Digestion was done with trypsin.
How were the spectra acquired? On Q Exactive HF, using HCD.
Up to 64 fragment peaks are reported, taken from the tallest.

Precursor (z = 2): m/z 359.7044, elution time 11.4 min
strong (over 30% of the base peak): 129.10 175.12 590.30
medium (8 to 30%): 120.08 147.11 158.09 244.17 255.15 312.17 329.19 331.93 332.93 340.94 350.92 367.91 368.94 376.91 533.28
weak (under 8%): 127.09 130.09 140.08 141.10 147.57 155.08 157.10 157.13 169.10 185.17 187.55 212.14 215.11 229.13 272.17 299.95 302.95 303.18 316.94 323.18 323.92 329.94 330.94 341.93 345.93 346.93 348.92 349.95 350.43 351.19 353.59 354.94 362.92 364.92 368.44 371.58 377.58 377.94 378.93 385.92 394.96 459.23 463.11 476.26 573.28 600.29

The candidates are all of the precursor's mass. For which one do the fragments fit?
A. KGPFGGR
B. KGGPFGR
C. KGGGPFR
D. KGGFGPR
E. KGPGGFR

D, which is KGGFGPR.

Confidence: very high
Interpreted peaks:
175.12 → y1 +R
272.17 → y2 +P
329.19 → y3 +G
476.26 → y4 +F
533.28 → y5 +G
590.30 → y6 +G
158.09 → y1-NH3
255.15 → y2-NH3
312.17 → y3-NH3
459.23 → y4-NH3
573.28 → y6-NH3
169.10 → b2-NH3
215.11 → b5-H2O++
351.19 → precursor-NH3++
127.09 → int. GP-CO
155.08 → int. GP
120.08 → immonium F